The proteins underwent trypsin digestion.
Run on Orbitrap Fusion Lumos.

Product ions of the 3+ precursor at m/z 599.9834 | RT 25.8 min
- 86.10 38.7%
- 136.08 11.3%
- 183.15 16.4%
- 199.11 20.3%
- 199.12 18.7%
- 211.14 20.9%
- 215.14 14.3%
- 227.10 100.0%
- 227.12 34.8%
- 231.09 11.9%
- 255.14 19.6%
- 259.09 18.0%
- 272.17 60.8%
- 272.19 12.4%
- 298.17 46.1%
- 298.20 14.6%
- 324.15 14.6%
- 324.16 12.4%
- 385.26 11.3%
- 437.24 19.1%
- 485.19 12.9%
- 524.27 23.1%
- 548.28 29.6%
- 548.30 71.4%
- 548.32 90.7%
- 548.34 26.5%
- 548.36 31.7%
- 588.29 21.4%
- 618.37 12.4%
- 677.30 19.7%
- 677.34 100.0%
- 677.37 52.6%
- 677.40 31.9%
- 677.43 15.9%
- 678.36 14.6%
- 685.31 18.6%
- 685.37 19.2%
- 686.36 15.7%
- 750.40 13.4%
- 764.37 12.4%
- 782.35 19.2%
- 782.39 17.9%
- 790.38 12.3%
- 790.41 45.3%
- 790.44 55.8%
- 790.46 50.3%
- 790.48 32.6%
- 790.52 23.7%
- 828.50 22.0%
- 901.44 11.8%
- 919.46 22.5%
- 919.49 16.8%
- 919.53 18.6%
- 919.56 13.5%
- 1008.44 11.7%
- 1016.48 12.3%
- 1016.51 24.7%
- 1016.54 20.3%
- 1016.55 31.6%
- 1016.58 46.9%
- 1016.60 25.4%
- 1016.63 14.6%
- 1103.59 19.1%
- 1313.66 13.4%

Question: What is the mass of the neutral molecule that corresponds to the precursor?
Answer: Applying (m/z − 1.00728) × 3 yields 1796.928 Da.

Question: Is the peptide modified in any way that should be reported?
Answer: No modification to report.

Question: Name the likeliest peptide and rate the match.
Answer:
1) EEPEPLSPELEYIPR (high)

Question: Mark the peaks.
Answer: y2 272.17; y3 385.26; y4 548.32; y5 677.37; y6 790.44; y7 919.49; y8 1016.54; y9 1103.59; b2 259.09; b4 485.19; b7 782.35; b9 1008.44; y2-17 255.14; b6-18 677.30; b7-18 764.37; a2 231.09; int. PLS 298.17; int. PEPL 437.24; int. PEPLS 524.27; immonium L/I 86.10; immonium Y 136.08; y5 iso1 678.36

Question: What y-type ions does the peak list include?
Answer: y2, y3, y4, y5, y6, y7, y8 and y9.

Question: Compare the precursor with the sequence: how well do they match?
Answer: +25.1 ppm, based on a calculated m/z of 599.9684.

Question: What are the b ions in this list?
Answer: b2, b4, b7 and b9.

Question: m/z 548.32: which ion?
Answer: m/z 548.32 is identified as y4, representing the last 4 residues (YIPR), charge 1+.